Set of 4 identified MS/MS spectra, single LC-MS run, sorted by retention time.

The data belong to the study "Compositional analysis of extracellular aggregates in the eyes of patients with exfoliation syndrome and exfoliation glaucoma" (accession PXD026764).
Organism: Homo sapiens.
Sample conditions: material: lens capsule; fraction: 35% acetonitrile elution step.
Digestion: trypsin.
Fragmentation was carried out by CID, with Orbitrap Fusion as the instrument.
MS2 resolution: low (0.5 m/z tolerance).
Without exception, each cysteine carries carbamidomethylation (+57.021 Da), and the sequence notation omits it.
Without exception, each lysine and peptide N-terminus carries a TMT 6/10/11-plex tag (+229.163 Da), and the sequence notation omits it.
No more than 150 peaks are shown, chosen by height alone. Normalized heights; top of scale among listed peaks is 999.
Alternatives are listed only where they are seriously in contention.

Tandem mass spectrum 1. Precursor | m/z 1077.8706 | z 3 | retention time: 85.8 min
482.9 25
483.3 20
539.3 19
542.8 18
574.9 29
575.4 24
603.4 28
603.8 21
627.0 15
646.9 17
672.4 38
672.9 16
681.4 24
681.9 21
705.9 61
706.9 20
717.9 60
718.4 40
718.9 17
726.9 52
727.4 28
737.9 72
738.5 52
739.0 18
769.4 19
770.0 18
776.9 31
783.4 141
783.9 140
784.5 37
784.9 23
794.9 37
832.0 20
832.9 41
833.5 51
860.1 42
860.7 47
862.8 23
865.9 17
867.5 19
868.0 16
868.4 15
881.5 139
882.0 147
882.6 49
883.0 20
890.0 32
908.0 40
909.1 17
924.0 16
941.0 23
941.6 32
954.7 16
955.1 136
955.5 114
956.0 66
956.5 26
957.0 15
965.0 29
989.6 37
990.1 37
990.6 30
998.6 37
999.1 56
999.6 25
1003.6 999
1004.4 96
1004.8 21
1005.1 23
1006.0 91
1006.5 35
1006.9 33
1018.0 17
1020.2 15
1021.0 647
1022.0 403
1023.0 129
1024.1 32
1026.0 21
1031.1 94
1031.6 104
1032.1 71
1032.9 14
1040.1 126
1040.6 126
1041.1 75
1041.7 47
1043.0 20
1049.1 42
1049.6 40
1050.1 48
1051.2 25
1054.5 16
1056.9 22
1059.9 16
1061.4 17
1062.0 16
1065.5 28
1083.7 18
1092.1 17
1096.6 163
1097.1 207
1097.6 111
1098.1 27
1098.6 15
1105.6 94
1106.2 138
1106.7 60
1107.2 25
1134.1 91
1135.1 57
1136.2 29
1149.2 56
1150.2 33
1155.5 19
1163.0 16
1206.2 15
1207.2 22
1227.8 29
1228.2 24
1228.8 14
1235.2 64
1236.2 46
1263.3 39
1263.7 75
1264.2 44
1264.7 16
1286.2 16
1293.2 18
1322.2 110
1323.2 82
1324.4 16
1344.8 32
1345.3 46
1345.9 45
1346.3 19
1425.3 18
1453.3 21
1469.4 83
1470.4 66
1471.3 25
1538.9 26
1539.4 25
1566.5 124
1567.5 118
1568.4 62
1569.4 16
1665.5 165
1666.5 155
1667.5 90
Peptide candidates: {"AHNQDLGLAGSCLPVFSTLPFAYCNIH": 0.99}
Matched intensity: 36% | Organism: Homo sapiens
Fragment assignments: 705.9 y5; 706.9 y5 isotope; 783.4 b13 2+; 882.0 b15 2+; 955.1 b16 2+; 1021.0 y8; 1022.0 y8 isotope; 1040.6 b18-H2O 2+ or b18-NH3 2+; 1097.1 b19-H2O 2+ or b19-NH3 2+; 1106.2 b19 2+; 1134.1 y9 or y20 2+; 1149.2 b9; 1150.2 b9 isotope; 1235.2 y10; 1236.2 y10 isotope; 1322.2 y11; 1323.2 y11 isotope; 1453.3 b12; 1469.4 y12; 1470.4 y12 isotope; 1566.5 b13; 1567.5 b13 isotope; 1665.5 y14; 1666.5 y14 isotope

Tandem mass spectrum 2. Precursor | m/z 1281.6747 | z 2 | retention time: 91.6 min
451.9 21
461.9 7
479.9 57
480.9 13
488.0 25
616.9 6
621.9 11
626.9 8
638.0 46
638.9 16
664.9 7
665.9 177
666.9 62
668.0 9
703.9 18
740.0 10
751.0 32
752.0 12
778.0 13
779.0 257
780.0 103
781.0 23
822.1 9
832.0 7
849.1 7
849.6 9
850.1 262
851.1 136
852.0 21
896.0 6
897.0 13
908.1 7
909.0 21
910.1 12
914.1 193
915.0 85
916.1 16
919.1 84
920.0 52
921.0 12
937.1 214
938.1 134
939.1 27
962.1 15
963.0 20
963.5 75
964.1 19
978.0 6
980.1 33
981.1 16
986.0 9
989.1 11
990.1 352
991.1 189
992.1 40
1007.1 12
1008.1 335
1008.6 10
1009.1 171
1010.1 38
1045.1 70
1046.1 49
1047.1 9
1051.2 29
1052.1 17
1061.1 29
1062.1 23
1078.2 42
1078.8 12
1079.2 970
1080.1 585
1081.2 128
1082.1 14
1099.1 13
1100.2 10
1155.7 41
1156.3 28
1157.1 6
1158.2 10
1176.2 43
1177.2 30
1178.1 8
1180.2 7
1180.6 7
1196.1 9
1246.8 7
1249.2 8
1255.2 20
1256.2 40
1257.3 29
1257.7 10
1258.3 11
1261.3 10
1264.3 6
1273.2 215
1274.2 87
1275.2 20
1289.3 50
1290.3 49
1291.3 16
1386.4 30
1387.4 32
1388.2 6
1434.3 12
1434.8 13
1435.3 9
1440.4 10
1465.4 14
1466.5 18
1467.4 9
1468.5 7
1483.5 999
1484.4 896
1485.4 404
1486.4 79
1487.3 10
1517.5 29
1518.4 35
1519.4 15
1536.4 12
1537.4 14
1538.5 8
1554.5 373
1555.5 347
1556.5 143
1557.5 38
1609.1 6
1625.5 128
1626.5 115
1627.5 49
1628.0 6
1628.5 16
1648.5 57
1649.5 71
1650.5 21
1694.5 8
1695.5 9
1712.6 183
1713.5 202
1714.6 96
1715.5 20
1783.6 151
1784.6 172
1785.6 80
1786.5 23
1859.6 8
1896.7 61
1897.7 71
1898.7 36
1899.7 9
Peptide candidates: {"SYWLASAAPLPMMPLSEEAIR": 0.99}
Matched intensity: 78% | Organism: Homo sapiens
Fragment assignments: 451.9 a2; 479.9 b2; 480.9 b2 isotope; 488.0 y4; 638.0 a3; 665.9 b3; 666.9 b3 isotope; 751.0 a4; 779.0 b4; 780.0 b4 isotope; 850.1 b5; 851.1 b5 isotope; 909.0 a6; 914.1 y8; 915.0 y8 isotope; 919.1 b6-H2O; 920.0 b6-H2O isotope; 937.1 b6; 938.1 b6 isotope; 980.1 a7; 990.1 b7-H2O; 991.1 b7-H2O isotope; 1008.1 b7; 1045.1 y9; 1046.1 y9 isotope; 1051.2 a8; 1061.1 b8-H2O; 1062.1 b8-H2O isotope; 1079.2 b8; 1080.1 b8 isotope; 1256.2 y11-NH3; 1257.3 y11-NH3 isotope; 1273.2 y11; 1274.2 y11 isotope; 1289.3 b10; 1290.3 b10 isotope; 1483.5 y13; 1484.4 y13 isotope; 1517.5 b12; 1554.5 y14; 1555.5 y14 isotope; 1625.5 y15; 1626.5 y15 isotope; 1648.5 b13; 1649.5 b13 isotope; 1712.6 y16; 1713.5 y16 isotope; 1783.6 y17; 1784.6 y17 isotope; 1896.7 y18; 1897.7 y18 isotope

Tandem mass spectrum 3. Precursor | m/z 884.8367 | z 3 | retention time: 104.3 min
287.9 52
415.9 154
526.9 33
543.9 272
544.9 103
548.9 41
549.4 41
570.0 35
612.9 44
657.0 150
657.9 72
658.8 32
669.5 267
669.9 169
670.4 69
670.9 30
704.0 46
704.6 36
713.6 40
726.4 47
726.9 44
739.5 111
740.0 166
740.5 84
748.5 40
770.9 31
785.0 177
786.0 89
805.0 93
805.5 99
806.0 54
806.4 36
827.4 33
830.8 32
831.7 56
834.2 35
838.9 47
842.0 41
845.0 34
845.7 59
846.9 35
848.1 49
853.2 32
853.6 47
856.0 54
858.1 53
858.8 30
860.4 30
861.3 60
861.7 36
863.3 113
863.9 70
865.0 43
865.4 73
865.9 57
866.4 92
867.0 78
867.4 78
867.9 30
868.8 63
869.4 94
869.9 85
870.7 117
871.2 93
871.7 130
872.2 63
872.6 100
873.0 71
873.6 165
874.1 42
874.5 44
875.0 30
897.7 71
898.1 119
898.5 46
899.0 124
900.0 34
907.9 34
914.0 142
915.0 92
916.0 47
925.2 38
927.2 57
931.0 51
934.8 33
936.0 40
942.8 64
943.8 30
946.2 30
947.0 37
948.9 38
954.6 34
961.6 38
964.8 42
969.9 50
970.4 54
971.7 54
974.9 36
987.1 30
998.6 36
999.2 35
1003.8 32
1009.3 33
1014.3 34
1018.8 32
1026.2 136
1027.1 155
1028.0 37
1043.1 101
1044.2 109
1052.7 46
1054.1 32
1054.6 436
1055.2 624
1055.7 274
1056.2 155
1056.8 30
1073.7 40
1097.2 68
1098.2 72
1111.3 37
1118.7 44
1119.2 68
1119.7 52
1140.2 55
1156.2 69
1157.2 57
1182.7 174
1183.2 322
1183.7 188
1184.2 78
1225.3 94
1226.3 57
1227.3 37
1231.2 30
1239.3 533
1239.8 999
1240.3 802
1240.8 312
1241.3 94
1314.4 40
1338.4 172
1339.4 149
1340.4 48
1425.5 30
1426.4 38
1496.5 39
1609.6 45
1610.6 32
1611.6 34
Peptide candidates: {"VQLSQIQAQISALEEQLQQIR": 0.90}
Matched intensity: 34% | Organism: Homo sapiens
Fragment assignments: 287.9 y2; 415.9 y3; 543.9 y4; 544.9 y4 isotope; 570.0 b3; 657.0 y5 or b4; 669.5 b10 2+; 739.5 b12-H2O 2+; 785.0 y6 or b5; 869.9 b14 2+; 898.1 b6; 914.0 y7; 915.0 y7 isotope; 1026.2 b7; 1043.1 y8; 1055.2 b17 2+; 1097.2 b8; 1156.2 y9; 1157.2 y9 isotope; 1183.2 b19 2+; 1225.3 b9; 1226.3 b9 isotope; 1239.8 b20 2+; 1314.4 y11; 1338.4 b10; 1339.4 b10 isotope; 1425.5 b11; 1496.5 b12; 1609.6 b13; 1610.6 b13 isotope

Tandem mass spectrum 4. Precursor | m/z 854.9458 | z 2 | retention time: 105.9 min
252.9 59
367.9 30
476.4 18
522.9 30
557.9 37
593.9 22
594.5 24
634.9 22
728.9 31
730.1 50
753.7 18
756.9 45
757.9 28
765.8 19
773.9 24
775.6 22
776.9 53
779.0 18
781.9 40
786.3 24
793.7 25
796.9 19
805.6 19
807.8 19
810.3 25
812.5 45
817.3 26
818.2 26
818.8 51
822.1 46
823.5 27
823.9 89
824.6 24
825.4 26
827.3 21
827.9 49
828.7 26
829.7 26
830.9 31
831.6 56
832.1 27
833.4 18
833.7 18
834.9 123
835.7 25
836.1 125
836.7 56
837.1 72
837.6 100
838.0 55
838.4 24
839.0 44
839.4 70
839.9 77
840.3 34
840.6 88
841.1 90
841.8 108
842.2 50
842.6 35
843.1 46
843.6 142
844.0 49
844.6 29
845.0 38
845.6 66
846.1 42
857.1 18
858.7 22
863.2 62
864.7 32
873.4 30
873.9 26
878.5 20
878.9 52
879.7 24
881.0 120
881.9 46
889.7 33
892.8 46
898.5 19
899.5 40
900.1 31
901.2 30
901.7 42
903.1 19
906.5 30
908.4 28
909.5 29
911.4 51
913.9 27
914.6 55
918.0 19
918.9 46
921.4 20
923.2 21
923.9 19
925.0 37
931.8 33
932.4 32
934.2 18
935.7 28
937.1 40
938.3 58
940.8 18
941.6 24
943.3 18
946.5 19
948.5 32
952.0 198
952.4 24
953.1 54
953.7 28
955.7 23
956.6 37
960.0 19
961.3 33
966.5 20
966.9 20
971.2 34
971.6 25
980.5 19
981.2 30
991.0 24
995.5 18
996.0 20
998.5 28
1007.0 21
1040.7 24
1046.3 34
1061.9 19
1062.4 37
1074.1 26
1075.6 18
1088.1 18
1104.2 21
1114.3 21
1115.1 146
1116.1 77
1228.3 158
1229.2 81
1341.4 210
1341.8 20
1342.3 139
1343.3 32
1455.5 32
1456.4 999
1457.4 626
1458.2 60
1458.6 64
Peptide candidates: {"FEEFVAYLIDPH": 0.95}
Matched intensity: 36% | Organism: Homo sapiens
Fragment assignments: 252.9 y2; 367.9 y3; 593.9 y5; 634.9 b3; 781.9 b4; 881.0 b5; 881.9 b5 isotope; 952.0 b6; 1115.1 b7; 1116.1 b7 isotope; 1228.3 b8; 1229.2 b8 isotope; 1341.4 b9; 1456.4 b10; 1457.4 b10 isotope